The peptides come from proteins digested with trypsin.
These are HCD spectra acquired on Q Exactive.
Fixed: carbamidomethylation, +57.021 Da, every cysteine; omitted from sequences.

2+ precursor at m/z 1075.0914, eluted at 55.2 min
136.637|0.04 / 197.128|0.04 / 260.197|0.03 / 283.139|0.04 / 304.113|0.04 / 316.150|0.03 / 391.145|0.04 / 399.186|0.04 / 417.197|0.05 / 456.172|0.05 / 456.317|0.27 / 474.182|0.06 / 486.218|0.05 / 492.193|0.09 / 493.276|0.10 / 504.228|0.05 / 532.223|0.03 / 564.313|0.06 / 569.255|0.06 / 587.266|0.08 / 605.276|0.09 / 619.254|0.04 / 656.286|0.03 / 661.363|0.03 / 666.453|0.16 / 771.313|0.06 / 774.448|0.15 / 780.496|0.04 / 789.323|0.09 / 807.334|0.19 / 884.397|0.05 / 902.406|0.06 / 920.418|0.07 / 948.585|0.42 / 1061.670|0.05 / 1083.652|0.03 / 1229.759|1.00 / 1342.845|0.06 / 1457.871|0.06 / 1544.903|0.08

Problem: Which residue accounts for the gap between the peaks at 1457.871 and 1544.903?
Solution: The difference is 87.032, which corresponds to serine (S), residue mass 87.032.

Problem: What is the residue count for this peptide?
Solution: 21 residues long.

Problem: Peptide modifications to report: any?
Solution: Negative.

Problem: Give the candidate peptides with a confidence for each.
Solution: TSSTDLSDIPALPANPIPVIK
ID confidence: almost certain, 99%

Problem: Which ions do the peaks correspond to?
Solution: int. PV = 197.128; y2 = 260.197; int. PAN = 283.139; int. STD = 304.113; int. DLS = 316.150; int. SSTD = 391.145; int. STDL = 417.197; y4 = 456.317; b5-H2O = 474.182; b5 = 492.193; int. PANPI = 493.276; int. PALPAN = 564.313; b6-H2O = 587.266; b6 = 605.276; y6 = 666.453; y7 = 780.496; b8-H2O = 789.323; b8 = 807.334; b9-H2O = 902.406; b9 = 920.418; y9 = 948.585; y10 = 1061.670; y12 = 1229.759; y13 = 1342.845; y14 = 1457.871; y15 = 1544.903

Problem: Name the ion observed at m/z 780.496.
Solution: The peak at m/z 780.496 belongs to y7, i.e. the last 7 residues (NPIPVIK), charge 1+.

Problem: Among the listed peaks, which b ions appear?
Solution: b5, b6, b8 and b9.